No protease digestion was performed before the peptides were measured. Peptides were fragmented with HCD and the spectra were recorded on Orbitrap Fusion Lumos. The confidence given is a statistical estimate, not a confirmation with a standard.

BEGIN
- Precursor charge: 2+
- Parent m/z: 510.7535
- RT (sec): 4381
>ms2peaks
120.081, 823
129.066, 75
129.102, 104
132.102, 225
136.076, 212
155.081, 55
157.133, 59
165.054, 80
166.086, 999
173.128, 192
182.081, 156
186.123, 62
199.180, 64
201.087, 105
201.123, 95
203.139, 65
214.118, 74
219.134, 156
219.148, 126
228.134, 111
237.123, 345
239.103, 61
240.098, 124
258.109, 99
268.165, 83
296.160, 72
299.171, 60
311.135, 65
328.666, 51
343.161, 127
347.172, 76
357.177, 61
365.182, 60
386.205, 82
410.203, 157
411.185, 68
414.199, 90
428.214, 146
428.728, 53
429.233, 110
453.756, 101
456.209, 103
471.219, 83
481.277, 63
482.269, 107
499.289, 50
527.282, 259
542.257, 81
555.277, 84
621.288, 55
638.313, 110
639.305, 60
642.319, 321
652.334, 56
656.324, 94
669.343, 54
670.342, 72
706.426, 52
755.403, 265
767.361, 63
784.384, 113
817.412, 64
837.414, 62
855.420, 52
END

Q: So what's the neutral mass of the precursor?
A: 1019.492 Da; that is (m/z − 1.00728) times 2.

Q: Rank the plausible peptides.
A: EAINVEQAF (prob. 99%)

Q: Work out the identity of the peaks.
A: 120.081 Imm-F, 166.086 y1, 186.123 int(NV-CO), 201.087 b2, 214.118 int(NV), 228.134 int(IN), 237.123 y2, 240.098 int(EQ-H2O), 258.109 int(EQ), 296.160 b3-H2O, 299.171 int(AIN), 343.161 int(NVE), 347.172 y3-H2O, 357.177 int(VEQ), 365.182 y3, 410.203 b4-H2O, 411.185 b4-NH3, 428.214 b4, 471.219 int(NVEQ), 499.289 a5, 527.282 b5, 638.313 b6-H2O, 656.324 b6, 767.361 b7-NH3, 784.384 b7, 837.414 b8-H2O, 855.420 b8

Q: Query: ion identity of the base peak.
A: m/z 166.086 is labelled y1, which refers to the last residue (F), charge 1+.

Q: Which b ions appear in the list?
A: b2, b4, b5, b6, b7 and b8.

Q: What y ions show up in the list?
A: y1, y2 and y3.

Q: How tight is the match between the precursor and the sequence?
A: By calculation the m/z is 510.7535, which means an error of +0.1 ppm.